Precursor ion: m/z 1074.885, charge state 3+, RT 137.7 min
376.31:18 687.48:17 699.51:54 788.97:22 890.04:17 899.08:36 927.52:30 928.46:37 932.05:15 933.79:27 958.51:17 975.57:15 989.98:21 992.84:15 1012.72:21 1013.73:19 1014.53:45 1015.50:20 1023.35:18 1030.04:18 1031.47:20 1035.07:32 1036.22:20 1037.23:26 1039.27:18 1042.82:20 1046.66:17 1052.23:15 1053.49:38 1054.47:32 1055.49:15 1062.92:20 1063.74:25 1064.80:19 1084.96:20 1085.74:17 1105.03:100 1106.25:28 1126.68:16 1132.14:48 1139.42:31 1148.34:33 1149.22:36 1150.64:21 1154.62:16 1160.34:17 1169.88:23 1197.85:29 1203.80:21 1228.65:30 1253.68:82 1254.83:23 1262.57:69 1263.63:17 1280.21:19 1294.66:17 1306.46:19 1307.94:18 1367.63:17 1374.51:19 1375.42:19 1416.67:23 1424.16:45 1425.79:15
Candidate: [TMT6plex]-HVVQEEEDVQTAMAC[Nethylmaleimide]LASC[Nethylmaleimide]PLLK[TMT6plex] (0.90)
Elemental formula: C134[13C]8H230N32[15N]2O44S3; Monoisotopic mass: 3221.6176 Da; Explained intensity: 36%; Bonds covered: 7 of 22; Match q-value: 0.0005; Protein match: Vacuolar protein sorting-associated protein 18 homolog (Vps18, Q8R307); Taxon: Mus musculus; Measured neutral mass: 3221.633 Da
Ions assigned:
m/z 376.31: y1
m/z 699.51: y4
m/z 927.52: y5
m/z 1014.53: y6
m/z 1294.66: b9
m/z 899.08: b14(2+)
m/z 1105.03: b17(2+)
m/z 1148.34: b18(2+)
m/z 1262.57: b19(2+)
m/z 1367.63: b21(2+)
m/z 1424.16: b22(2+)
m/z 788.97: b12-H2O(2+)
m/z 890.04: b14-H2O(2+)
m/z 1253.68: b19-H2O(2+)
m/z 1015.50: y6 M+1

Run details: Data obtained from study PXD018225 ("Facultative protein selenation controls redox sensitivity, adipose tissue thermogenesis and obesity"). The sample material stems from Mus musculus. Digest: trypsin. Mass spectrometer LTQ Orbitrap Velos, fragmentation CID. Fragment tolerance: 0.5 m/z.